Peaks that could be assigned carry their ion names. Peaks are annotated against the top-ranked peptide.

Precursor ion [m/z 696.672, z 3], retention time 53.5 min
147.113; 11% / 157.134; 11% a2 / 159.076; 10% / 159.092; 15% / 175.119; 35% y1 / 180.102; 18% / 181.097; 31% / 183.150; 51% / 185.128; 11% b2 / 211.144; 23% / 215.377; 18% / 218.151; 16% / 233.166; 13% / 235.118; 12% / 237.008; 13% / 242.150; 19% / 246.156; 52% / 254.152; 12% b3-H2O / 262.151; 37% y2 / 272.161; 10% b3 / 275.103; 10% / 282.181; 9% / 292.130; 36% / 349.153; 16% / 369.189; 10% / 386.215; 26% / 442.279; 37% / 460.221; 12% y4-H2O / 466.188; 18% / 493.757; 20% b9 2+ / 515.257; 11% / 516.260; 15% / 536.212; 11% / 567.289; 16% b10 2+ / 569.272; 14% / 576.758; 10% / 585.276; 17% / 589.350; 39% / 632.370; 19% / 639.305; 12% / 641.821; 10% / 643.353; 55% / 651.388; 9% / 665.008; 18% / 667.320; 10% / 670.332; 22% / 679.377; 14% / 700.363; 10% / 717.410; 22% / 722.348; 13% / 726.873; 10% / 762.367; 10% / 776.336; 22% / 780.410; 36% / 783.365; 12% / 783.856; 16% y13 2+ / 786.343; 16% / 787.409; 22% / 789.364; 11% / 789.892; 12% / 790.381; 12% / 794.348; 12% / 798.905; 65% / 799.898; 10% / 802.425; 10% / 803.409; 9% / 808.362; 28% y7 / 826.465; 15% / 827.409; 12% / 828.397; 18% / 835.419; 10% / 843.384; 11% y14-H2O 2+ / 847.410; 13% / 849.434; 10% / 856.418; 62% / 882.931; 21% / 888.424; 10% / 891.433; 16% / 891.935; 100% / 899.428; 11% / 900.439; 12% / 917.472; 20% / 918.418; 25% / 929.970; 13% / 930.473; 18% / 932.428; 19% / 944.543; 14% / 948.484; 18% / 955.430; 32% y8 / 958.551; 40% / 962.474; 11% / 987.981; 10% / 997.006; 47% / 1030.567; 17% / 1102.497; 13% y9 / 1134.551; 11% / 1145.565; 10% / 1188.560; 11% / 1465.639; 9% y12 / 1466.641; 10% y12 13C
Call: LASIHTPEHFFIGC(cam)SD(me)SR (fairly confident)
PTMs: carbamidomethylation on C14 and methylation on D16
Calculated mass: 2086.9895 Da
Explained intensity: 15%
Protein match: carbonic anhydrase (Esi_0368_0022, D8LLJ1)

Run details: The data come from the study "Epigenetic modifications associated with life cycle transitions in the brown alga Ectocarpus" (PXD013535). The sample comes from Ectocarpus siliculosus. Sample details: strain: Ec32; material: histones from isolated nuclei; extract: acid-extracted histones, SDS-PAGE gel band, protease digest. Digestion was done with trypsin. Precursors were fragmented using HCD; instrument: Q Exactive HF-X.